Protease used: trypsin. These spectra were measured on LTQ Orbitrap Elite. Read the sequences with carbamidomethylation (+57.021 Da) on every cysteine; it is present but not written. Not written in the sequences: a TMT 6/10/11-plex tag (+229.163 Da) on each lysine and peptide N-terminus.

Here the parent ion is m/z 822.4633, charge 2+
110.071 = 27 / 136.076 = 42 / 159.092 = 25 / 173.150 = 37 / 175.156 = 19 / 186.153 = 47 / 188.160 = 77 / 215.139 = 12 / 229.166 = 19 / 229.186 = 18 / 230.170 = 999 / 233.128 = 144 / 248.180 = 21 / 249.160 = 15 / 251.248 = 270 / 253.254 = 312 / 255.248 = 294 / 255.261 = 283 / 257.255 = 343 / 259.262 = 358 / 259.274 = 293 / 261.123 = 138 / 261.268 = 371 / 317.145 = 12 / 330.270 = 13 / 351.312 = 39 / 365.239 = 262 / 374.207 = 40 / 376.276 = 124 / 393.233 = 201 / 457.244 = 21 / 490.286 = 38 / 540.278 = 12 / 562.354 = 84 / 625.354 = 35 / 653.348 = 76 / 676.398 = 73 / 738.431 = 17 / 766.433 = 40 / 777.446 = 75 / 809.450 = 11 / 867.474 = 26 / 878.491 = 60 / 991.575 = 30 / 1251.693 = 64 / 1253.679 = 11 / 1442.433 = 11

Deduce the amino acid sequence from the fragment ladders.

The precursor is at m/z 822.4633, its charge is 2+, and its neutral mass is 1642.912 Da.

Stepping through the y ions from the C-terminus, beginning from water plus a proton (19.018):
y1 376.276: +357.258 = K(+229.16)
y2 562.354: +186.078 = W
y3 676.398: +114.044 = N
y4 777.446: +101.048 = T
y5 878.491: +101.045 = T
y6 991.575: +113.084 = L/I
y8 1251.693: +260.118 = a gap that fits L/I + M(+15.99), or P + Y (order open)
Last y -> MH+ (whole peptide): 392.23 = Y with the terminal +229.16

From a start of one proton (1.007), the b ions read from the N-terminal end:
b1 393.233: +392.226 = Y with the terminal +229.16
b2 490.286: +97.053 = P
b3 653.348: +163.062 = Y
b4 766.433: +113.085 = L/I
b5 867.474: +101.041 = T

It matches YPYLTTNWK, which is 1642.912 Da by calculation. The steps do not tell L from I, so the letters chosen there are not shown by the ladders.

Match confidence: secure
Matched peaks: whole tag (230.17); a1 (365.24); b1 (393.23); y1 (376.28); y2 (562.35); b3 (653.35); y4 (777.45); y3 (676.40); y8 (1251.69); y5 (878.49); imm Y (136.08); b4 (766.43); int(PYL) (374.21); b2 (490.29); a3 (625.35); y6 (991.58); b5 (867.47); imm W (159.09); int(TTN) (317.15)